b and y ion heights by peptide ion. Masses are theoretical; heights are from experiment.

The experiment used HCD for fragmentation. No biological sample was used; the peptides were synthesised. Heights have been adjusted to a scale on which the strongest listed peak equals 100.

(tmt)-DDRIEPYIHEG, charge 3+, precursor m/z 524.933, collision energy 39
[
> 205.082 -- 2.0 (y2+)
> 308.666 -- 10.0 (b3++)
> 342.141 -- 14.0 (y3+)
> 345.197 -- 17.0 (b1+)
> 365.208 -- 3.0 (b4++)
> 429.730 -- 32.0 (b5++)
> 455.225 -- 1.0 (y4+)
> 460.224 -- 6.0 (b2+)
> 478.256 -- 29.0 (b6++)
> 559.788 -- 100.0 (b7++)
> 616.325 -- 37.0 (b3+)
> 684.859 -- 1.0 (b9++)
> 715.341 -- 1.0 (y6+)
> 858.452 -- 3.0 (b5+)
> 1118.568 -- 10.0 (b7+)
> 1231.652 -- 1.0 (b8+)
]

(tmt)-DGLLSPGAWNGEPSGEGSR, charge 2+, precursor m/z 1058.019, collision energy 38
[
> 175.119 -- 20.0 (y1+)
> 262.151 -- 3.0 (y2+)
> 319.172 -- 31.0 (y3+)
> 345.197 -- 43.0 (b1+)
> 402.219 -- 73.0 (b2+)
> 448.215 -- 3.0 (y4+)
> 505.237 -- 9.0 (y5+)
> 515.303 -- 100.0 (b3+)
> 592.269 -- 3.0 (y6+)
> 628.387 -- 49.0 (b4+)
> 689.321 -- 69.0 (y7+)
> 715.419 -- 34.0 (b5+)
> 812.472 -- 1.0 (b6+)
> 818.364 -- 3.0 (y8+)
> 869.493 -- 10.0 (b7+)
> 875.385 -- 12.0 (y9+)
> 940.530 -- 9.0 (b8+)
> 989.428 -- 8.0 (y10+)
> 1126.609 -- 2.0 (b9+)
> 1175.508 -- 7.0 (y11+)
> 1240.652 -- 2.0 (b10+)
> 1246.545 -- 3.0 (y12+)
> 1297.674 -- 1.0 (b11+)
> 1303.566 -- 6.0 (y13+)
> 1400.619 -- 23.0 (y14+)
> 1426.716 -- 2.0 (b12+)
> 1487.651 -- 10.0 (y15+)
> 1600.735 -- 5.0 (y16+)
> 1770.841 -- 7.0 (y18+)
> 1940.919 -- 1.0 (b18+)
]

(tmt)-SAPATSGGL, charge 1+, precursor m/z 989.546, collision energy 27
[
> 246.145 -- 1.0 (y3+)
> 317.202 -- 18.0 (b1+)
> 388.239 -- 100.0 (b2+)
> 434.225 -- 5.0 (y5+)
> 485.292 -- 4.0 (b3+)
> 556.329 -- 38.0 (b4+)
> 602.314 -- 80.0 (y7+)
> 657.377 -- 43.0 (b5+)
> 673.352 -- 27.0 (y8+)
> 744.409 -- 36.0 (b6+)
> 801.430 -- 22.0 (b7+)
> 858.452 -- 21.0 (b8+)
]

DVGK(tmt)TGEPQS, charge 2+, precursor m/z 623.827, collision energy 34
[
> 106.050 -- 2.0 (y1+)
> 215.103 -- 4.0 (b2+)
> 234.108 -- 10.0 (y2+)
> 331.161 -- 100.0 (y3+)
> 458.750 -- 9.0 (b7++)
> 507.277 -- 6.0 (b8++)
> 571.306 -- 9.0 (b9++)
> 629.382 -- 18.0 (b4+)
> 730.430 -- 9.0 (b5+)
> 787.451 -- 12.0 (b6+)
> 916.494 -- 98.0 (b7+)
]

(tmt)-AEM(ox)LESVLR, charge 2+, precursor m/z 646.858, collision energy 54
[
> 175.119 -- 100.0 (y1+)
> 288.203 -- 10.0 (y2+)
> 301.207 -- 46.0 (b1+)
> 387.271 -- 10.0 (y3+)
> 430.250 -- 59.0 (b2+)
> 474.303 -- 21.0 (y4+)
> 577.285 -- 7.0 (b3+)
> 603.346 -- 4.0 (y5+)
> 690.369 -- 1.0 (b4+)
> 716.430 -- 5.0 (y6+)
]

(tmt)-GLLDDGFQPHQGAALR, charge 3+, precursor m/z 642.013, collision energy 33
[
> 175.119 -- 23.0 (y1+)
> 287.192 -- 4.0 (b1+)
> 288.203 -- 3.0 (y2+)
> 359.240 -- 5.0 (y3+)
> 376.712 -- 42.0 (y7++)
> 400.276 -- 16.0 (b2+)
> 425.238 -- 88.0 (y8++)
> 430.277 -- 4.0 (y4+)
> 487.299 -- 51.0 (y5+)
> 489.267 -- 3.0 (y9++)
> 513.360 -- 21.0 (b3+)
> 562.802 -- 1.0 (y10++)
> 591.312 -- 17.0 (y11++)
> 615.357 -- 60.0 (y6+)
> 628.387 -- 30.0 (b4+)
> 648.826 -- 5.0 (y12++)
> 655.341 -- 10.0 (b10++)
> 719.370 -- 7.0 (b11++)
> 743.414 -- 37.0 (b5+)
> 747.881 -- 3.0 (b12++)
> 752.416 -- 26.0 (y7+)
> 783.399 -- 5.0 (b13++)
> 800.435 -- 78.0 (b6+)
> 818.918 -- 5.0 (b14++)
> 819.423 -- 5.0 (y15++)
> 849.469 -- 100.0 (y8+)
> 875.460 -- 3.0 (b15++)
> 947.504 -- 35.0 (b7+)
> 977.528 -- 4.0 (y9+)
> 1075.562 -- 25.0 (b8+)
]

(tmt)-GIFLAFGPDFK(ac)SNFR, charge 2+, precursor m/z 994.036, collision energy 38
[
> 175.119 -- 28.0 (y1+)
> 287.192 -- 69.0 (b1+)
> 322.187 -- 9.0 (y2+)
> 400.276 -- 83.0 (b2+)
> 436.230 -- 5.0 (y3+)
> 523.262 -- 11.0 (y4+)
> 547.344 -- 100.0 (b3+)
> 660.428 -- 72.0 (b4+)
> 693.368 -- 6.0 (y5+)
> 731.465 -- 67.0 (b5+)
> 840.436 -- 74.0 (y6+)
> 878.534 -- 23.0 (b6+)
> 935.555 -- 16.0 (b7+)
> 955.463 -- 2.0 (y7+)
> 1052.516 -- 11.0 (y8+)
> 1109.537 -- 23.0 (y9+)
> 1147.635 -- 12.0 (b9+)
> 1256.606 -- 20.0 (y10+)
> 1294.703 -- 3.0 (b10+)
> 1327.643 -- 19.0 (y11+)
> 1440.727 -- 9.0 (y12+)
> 1464.809 -- 1.0 (b11+)
> 1587.795 -- 8.0 (y13+)
]